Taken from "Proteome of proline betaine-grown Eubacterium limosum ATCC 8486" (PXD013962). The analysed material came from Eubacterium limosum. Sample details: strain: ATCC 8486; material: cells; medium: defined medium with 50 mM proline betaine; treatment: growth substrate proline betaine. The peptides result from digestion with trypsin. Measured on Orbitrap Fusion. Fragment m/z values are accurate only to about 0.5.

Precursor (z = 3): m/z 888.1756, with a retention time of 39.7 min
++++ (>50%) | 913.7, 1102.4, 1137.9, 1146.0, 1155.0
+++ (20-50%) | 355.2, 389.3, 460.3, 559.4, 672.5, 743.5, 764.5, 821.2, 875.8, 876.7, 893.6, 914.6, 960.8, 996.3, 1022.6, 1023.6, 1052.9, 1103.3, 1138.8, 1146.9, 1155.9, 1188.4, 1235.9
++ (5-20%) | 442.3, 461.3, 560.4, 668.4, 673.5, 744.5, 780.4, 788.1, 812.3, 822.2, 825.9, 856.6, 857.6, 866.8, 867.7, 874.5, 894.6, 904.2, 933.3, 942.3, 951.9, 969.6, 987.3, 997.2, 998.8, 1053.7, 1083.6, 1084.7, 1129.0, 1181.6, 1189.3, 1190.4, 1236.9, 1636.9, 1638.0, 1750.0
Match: GLLAPGGTIIEPTSGNTGIGLALVATLR
Conf.: firm, 99%
Chemical formula: C118H204N32O37
Calculated mass: 2661.5065 Da
Intensity explained: 68%
Bonds covered: 15 of 27
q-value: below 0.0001
Precursor neutral mass: 2661.505 Da
Residues whose order the peaks leave open: G1-A4, P5-T8, P12-T17, L27-R28
Ions assigned: 355.2 = b4+, 389.3 = y3+, 442.3 = y4-H2O+, 460.3 = y4+, 461.3 = y4+ M+1, 559.4 = y5+, 560.4 = y5+ M+1, 672.5 = y6+, 673.5 = y6+ M+1, 743.5 = y7+, 744.5 = y7+ M+1, 780.4 = b9+, 821.2 = y17++, 856.6 = y8+, 866.8 = b19-H2O++, 875.8 = b19++, 893.6 = b10+, 894.6 = b10+ M+1, 904.2 = b20++, 913.7 = y9+, 914.6 = y9+ M+1, 933.3 = y19-H2O++, 942.3 = y19++, 960.8 = b21++, 987.3 = b22-H2O++, 996.3 = b22++, 998.8 = y20++, 1022.6 = b11+, 1023.6 = b11+ M+1, 1052.9 = b23++, 1083.6 = y11+, 1084.7 = y11+ M+1, 1102.4 = b24++, 1129.0 = b25-H2O++, 1137.9 = b25++, 1155.0 = y24++, 1188.4 = b26++, 1235.9 = b27-H2O++, 1636.9 = b18+, 1638.0 = b18+ M+1, 1750.0 = b19+